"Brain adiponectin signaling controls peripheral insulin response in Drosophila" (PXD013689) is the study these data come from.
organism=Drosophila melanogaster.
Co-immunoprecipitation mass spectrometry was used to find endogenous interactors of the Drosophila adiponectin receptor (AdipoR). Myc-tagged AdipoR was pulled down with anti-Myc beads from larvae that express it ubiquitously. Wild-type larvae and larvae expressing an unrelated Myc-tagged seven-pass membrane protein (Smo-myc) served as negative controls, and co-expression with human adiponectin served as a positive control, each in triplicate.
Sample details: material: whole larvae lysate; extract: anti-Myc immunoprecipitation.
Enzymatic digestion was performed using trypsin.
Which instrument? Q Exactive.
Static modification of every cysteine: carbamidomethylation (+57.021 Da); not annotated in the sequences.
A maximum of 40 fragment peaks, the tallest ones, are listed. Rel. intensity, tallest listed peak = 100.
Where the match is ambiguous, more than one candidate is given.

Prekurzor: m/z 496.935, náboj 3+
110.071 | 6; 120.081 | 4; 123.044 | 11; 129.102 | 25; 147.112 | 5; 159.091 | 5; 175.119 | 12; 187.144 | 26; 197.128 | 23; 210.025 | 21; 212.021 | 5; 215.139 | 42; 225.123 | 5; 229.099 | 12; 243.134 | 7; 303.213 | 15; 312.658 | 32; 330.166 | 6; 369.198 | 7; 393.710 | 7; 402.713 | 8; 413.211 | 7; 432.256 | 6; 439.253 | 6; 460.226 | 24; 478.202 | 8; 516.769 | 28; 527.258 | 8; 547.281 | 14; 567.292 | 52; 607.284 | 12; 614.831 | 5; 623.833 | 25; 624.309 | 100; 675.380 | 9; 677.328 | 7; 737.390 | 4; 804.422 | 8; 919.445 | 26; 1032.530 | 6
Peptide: ELLTLDEKDEKR (confident, 99%)
Modifications: none
Calculated mass: 1487.7831 Da
Backbone bonds with an ion: 10 of 11
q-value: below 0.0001
Species: Drosophila melanogaster
Precursor neutral mass: 1487.783 Da
Order not shown by the fragments: E1-L2
Assigned peaks: 567.292 is y9++, 215.139 is a2, 516.769 is y8++, 919.445 is y7, 623.833 is y10++, 460.226 is y7++, 303.213 is y2, 547.281 is y4, 175.119 is y1, 675.380 is y5, 804.422 is y6, 402.713 is y6++, 393.710 is y6-H2O++, 243.134 is b2, 1032.530 is y8, 439.253 is b4-H2O, 432.256 is y3, 330.166 is int. TLD, 225.123 is b2-H2O, 614.831 is y10-H2O++